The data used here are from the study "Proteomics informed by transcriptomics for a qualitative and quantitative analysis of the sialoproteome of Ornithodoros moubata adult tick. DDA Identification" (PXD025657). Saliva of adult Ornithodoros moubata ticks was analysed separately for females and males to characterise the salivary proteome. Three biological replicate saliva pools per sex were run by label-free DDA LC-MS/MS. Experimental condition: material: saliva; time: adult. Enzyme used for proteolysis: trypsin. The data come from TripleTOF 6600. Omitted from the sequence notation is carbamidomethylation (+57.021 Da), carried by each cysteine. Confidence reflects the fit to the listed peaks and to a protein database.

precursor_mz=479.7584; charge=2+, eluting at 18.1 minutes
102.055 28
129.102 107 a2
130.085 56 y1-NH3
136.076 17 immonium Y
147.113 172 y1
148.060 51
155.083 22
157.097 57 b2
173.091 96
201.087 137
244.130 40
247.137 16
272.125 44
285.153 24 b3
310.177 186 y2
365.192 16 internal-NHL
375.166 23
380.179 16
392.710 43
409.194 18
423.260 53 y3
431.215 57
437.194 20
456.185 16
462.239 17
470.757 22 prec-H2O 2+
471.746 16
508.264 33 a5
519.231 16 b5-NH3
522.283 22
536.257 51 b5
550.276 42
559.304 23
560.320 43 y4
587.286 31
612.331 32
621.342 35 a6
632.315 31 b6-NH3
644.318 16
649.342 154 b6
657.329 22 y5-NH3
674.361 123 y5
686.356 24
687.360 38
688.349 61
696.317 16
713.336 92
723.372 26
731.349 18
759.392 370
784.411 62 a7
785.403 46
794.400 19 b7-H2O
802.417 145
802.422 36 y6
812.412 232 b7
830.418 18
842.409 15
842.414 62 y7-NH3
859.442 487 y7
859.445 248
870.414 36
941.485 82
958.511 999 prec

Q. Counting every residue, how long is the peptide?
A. Its length is 8 residues.

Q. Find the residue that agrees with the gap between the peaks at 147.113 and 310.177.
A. The step is 163.064; tyrosine (Y) has residue mass 163.063 and matches it.

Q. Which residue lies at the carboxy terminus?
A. Lysine, i.e. K.

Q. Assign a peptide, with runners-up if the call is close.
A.
  VGQNHLYK [firm, 99%]

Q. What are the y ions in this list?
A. y1, y2, y3, y4, y5, y6 and y7.

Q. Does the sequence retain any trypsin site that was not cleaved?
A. No missed cleavages.

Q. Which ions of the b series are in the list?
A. b2, b3, b5, b6 and b7.

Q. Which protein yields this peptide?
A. Vitellogenin-1 (A0A1Z5LIL2), residues 1062 to 1069.